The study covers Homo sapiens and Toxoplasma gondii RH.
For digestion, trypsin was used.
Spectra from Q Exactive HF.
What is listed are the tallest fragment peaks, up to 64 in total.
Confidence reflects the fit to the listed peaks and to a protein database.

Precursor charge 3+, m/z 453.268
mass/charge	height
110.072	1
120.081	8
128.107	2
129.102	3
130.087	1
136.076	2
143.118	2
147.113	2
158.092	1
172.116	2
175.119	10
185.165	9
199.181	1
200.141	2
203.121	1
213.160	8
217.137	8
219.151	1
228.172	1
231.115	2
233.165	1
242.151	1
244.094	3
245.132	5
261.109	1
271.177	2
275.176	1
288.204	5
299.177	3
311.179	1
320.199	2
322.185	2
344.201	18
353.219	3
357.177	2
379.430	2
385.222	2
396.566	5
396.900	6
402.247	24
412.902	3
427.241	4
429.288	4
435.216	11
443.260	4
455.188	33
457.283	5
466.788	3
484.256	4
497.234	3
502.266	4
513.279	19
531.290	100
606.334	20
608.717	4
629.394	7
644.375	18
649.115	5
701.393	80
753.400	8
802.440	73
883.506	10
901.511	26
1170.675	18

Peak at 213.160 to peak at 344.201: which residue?
Measured gap 131.041 versus residue mass 131.040: a match to methionine (M).

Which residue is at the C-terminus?
Arginine (R)

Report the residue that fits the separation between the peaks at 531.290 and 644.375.
The difference is 113.085, which corresponds to leucine or isoleucine (L/I), residue mass 113.084.

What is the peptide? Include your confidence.
- LVMLVTGIENIR (prob. 99%)

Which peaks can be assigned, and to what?
mz,ion
531.290,y4+
701.393,y6+
802.440,y7+
901.511,y8+
402.247,y3+
513.279,y4-H2O+
644.375,y5+
344.201,b3+
175.119,y1+
883.506,y8-H2O+
185.165,a2+
217.137,internal ML-CO
213.160,b2+
457.283,b4+
245.132,internal ML
288.204,y2+
429.288,a4+
244.094,internal EN
385.222,y3-NH3+
357.177,internal IEN
271.177,y2-NH3+
231.115,internal VM
203.121,internal VM-CO
158.092,y1-NH3+

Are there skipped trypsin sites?
There are none.

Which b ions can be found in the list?
b2, b3 and b4.

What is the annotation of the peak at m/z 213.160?
Peak at m/z 213.160, assigned b2+: the first 2 residues (LV), charge 1+.